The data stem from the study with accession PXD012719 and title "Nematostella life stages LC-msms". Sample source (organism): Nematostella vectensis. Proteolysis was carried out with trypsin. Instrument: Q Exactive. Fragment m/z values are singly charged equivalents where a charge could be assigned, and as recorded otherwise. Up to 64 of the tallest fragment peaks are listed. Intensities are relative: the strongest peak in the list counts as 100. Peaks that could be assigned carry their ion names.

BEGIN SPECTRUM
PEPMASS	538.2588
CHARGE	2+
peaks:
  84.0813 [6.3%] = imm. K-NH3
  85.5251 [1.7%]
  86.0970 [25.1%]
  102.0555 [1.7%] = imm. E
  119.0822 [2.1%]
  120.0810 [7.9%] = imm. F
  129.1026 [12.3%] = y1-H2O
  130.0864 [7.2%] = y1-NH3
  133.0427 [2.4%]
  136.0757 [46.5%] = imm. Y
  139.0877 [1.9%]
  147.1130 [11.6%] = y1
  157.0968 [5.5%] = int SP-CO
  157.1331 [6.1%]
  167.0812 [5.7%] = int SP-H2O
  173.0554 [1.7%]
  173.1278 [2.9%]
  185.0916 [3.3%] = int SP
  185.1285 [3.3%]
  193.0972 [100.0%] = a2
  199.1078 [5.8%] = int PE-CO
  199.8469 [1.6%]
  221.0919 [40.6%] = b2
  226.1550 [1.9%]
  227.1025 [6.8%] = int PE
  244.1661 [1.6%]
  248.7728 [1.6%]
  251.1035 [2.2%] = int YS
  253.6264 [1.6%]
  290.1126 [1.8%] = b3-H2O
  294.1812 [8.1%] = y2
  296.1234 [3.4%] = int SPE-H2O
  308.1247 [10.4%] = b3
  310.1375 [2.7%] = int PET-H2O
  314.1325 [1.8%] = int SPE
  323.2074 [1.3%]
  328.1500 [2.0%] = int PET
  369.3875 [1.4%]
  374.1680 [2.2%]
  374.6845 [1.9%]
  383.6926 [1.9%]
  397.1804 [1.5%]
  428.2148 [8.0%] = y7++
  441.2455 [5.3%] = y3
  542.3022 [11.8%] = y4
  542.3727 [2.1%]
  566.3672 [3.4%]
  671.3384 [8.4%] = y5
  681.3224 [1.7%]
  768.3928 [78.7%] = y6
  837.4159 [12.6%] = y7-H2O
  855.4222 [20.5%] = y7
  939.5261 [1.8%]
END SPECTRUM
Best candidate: GYSPETFFK, probability 99%
Mods: none | Mass error: +0.8 ppm | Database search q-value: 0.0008 | Protein: Vitellogenin (NEMVEDRAFT_v1g205229, A7S177) | Taxon: Nematostella vectensis | Neutral mass: 1074.503 Da | Termini: one end was not made by the enzyme | Residues whose order the peaks leave open: G1-Y2